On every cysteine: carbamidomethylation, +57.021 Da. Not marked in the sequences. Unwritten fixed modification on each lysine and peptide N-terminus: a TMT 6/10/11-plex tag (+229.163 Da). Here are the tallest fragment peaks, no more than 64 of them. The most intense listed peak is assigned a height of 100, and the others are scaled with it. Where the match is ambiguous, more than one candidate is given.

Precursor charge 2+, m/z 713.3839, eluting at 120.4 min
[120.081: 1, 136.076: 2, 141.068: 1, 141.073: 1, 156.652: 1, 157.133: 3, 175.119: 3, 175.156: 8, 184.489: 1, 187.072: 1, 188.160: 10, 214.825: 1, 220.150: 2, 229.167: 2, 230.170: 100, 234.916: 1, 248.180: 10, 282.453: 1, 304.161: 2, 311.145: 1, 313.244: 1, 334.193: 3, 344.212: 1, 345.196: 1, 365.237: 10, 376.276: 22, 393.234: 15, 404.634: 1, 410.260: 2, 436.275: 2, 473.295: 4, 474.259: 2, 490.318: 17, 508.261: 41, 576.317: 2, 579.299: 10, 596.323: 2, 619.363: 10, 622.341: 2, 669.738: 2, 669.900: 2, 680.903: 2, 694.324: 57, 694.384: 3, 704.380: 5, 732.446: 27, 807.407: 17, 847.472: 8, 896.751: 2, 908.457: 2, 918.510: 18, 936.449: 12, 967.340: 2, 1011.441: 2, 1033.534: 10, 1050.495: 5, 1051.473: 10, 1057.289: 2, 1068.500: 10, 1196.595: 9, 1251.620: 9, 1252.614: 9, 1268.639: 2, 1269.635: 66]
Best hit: YDADLENK 0.99
Monoisotopic mass: 1424.7553 Da | Precursor mass error: -1.4 ppm | Explained intensity: 66% | Source protein: Transgelin-3 (TAGLN3, Q9UI15) | Residues whose order the peaks leave open: none
Marked peaks:
[120.081: 1 <unknown>, 136.076: 2 <imm Y>, 141.068: 1 <unknown>, 141.073: 1 <unknown>, 156.652: 1 <unknown>, 157.133: 3 <unknown>, 175.119: 3 <unknown>, 175.156: 8 <unknown>, 184.489: 1 <unknown>, 187.072: 1 <int DA>, 188.160: 10 <unknown>, 214.825: 1 <unknown>, 220.150: 2 <unknown>, 229.167: 2 <unknown>, 230.170: 100 <cleaved tag>, 234.916: 1 <unknown>, 248.180: 10 <unknown>, 282.453: 1 <unknown>, 304.161: 2 <unknown>, 311.145: 1 <unknown>, 313.244: 1 <unknown>, 334.193: 3 <unknown>, 344.212: 1 <unknown>, 345.196: 1 <unknown>, 365.237: 10 <a1+>, 376.276: 22 <y1+>, 393.234: 15 <b1+>, 404.634: 1 <unknown>, 410.260: 2 <unknown>, 436.275: 2 <unknown>, 473.295: 4 <y2-NH3+>, 474.259: 2 <unknown>, 490.318: 17 <y2+>, 508.261: 41 <b2+>, 576.317: 2 <unknown>, 579.299: 10 <b3+>, 596.323: 2 <unknown>, 619.363: 10 <y3+>, 622.341: 2 <unknown>, 669.738: 2 <unknown>, 669.900: 2 <unknown>, 680.903: 2 <unknown>, 694.324: 57 <b4+>, 694.384: 3 <unknown>, 704.380: 5 <precursor-H2O++>, 732.446: 27 <y4+>, 807.407: 17 <b5+>, 847.472: 8 <y5+>, 896.751: 2 <unknown>, 908.457: 2 <a6+>, 918.510: 18 <y6+>, 936.449: 12 <b6+>, 967.340: 2 <unknown>, 1011.441: 2 <unknown>, 1033.534: 10 <y7+>, 1050.495: 5 <b7+>, 1051.473: 10 <unknown>, 1057.289: 2 <unknown>, 1068.500: 10 <unknown>, 1196.595: 9 <unknown>, 1251.620: 9 <unknown>, 1252.614: 9 <unknown>, 1268.639: 2 <unknown>, 1269.635: 66 <unknown>]

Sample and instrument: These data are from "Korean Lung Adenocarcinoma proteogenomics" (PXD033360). Species of origin: Homo sapiens. The sample: material: lung tissue; clinical group: never-smoker lung adenocarcinoma without EGFR or ALK alteration; extract: tryptic peptides, high-pH reversed-phase fraction, global proteome; fraction: 22. Protease used: trypsin. Fragmentation was carried out by HCD, with Q Exactive as the instrument.